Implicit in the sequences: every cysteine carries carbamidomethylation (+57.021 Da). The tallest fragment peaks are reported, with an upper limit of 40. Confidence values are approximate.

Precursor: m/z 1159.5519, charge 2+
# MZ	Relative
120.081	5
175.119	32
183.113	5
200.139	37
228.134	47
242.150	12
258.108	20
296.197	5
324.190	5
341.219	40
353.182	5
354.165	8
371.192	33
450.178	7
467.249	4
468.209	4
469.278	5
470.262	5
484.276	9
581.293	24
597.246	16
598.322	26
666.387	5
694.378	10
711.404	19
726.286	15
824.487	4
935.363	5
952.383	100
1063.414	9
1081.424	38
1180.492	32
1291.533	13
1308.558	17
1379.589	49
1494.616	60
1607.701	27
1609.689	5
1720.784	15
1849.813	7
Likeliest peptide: NLIQELIDAQVEPEEFCDR (0.99)
Formula: C99H156N26O36S; Calculated monoisotopic mass: 2317.0896 Da; Share of listed intensity explained: 95%; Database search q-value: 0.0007; Order taken from the database: N1-L2, P13-E14, C17-D18
Marked peaks: [(175.119, "y1"), (450.178, "y3"), (597.246, "y4"), (726.286, "y5"), (952.383, "y7"), (1081.424, "y8"), (1180.492, "y9"), (1308.558, "y10"), (1379.589, "y11"), (1494.616, "y12"), (1607.701, "y13"), (1720.784, "y14"), (1849.813, "y15"), (228.134, "b2"), (341.219, "b3"), (469.278, "b4"), (598.322, "b5"), (711.404, "b6"), (824.487, "b7"), (935.363, "y7-NH3"), (1063.414, "y8-H2O"), (1291.533, "y10-NH3"), (324.190, "b3-NH3"), (581.293, "b5-NH3"), (694.378, "b6-NH3"), (200.139, "a2"), (242.150, "int IQ"), (258.108, "int QE"), (353.182, "int IQE-H2O"), (371.192, "int IQE"), (484.276, "int LIQE"), (120.081, "Imm-F")]

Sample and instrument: The study covers Spodoptera frugiperda and Trichoplusia ni. Experimental condition: strain: Sf21; material: cells; extract: tryptic peptides, high pH reversed-phase prefractionated; method: MaxQuant Andromeda peak list, HCD FTMS. Digested with trypsin. Fragment peaks have been charge-reduced to 1+ wherever their charge could be determined.